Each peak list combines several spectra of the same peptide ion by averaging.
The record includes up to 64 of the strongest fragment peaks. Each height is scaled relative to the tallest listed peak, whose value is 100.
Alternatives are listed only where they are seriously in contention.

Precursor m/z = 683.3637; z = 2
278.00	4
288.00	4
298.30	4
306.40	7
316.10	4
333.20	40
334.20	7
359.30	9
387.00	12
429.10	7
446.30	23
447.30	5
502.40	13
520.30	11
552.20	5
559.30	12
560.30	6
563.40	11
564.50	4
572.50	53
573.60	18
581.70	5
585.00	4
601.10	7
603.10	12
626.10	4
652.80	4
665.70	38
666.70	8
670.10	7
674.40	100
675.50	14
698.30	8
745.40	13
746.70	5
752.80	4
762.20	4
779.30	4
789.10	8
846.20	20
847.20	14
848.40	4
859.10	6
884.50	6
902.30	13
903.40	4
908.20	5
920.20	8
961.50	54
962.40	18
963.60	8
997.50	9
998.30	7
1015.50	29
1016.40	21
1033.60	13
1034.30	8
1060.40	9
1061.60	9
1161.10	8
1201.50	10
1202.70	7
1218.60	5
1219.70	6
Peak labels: 333.20 [y2 +WK] | 446.30 [y3 +I] | 559.30 [y4 +L] | 745.40 [y5 +W] | 961.50 [y7 +DT] | 1218.60 [y10 +GTV] | 520.30 [b5] | 1033.60 [b9] | 1219.70 [b10 +W] | 316.10 [y2-NH3] | 572.50 [y9-H2O(2+)] | 1015.50 [b9-H2O] | 674.40 [prec-H2O(2+)] | 447.30 [y3 iso1] | 962.40 [y7 iso1] | 1016.40 [b9-H2O iso1]
Call: FGTVDTWLIWK (99%)
Molecular formula: C68H96N14O16; Explained intensity: 50%; Taxon: Escherichia coli; Order taken from the database: G2-V4

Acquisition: The biological material was derived from Escherichia coli. Fragmentation = CID. Low-resolution MS/MS; allow 0.5 m/z on fragment masses.